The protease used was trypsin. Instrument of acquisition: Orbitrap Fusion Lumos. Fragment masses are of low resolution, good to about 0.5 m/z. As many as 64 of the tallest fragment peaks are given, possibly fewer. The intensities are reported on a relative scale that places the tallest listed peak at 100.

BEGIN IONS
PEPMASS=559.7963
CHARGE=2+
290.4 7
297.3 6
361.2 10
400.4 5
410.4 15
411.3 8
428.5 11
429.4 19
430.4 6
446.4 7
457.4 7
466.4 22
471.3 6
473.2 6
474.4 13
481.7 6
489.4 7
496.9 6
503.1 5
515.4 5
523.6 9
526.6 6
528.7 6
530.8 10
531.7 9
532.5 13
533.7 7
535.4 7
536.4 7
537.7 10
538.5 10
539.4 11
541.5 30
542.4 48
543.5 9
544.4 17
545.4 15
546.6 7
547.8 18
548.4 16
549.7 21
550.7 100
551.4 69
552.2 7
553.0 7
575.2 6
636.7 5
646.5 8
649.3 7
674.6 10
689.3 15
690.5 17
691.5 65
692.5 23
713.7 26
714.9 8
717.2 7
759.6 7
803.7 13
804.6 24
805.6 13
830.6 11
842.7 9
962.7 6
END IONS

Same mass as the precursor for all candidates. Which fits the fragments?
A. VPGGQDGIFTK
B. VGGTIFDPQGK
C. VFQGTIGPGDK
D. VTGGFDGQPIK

Option B. b and y ion matches: 0 for A, 9 for B, 3 for C and 2 for D.

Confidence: 99%
What each peak is:
b4-H2O 297.3
b5-H2O 410.4
b5 428.5
y4 429.4
y4 isotope 430.4
y5 544.4
parent-H2O++ 550.7
b7 690.5
y6 691.5
y6 isotope 692.5
y7 804.6
y7 isotope 805.6
y9 962.7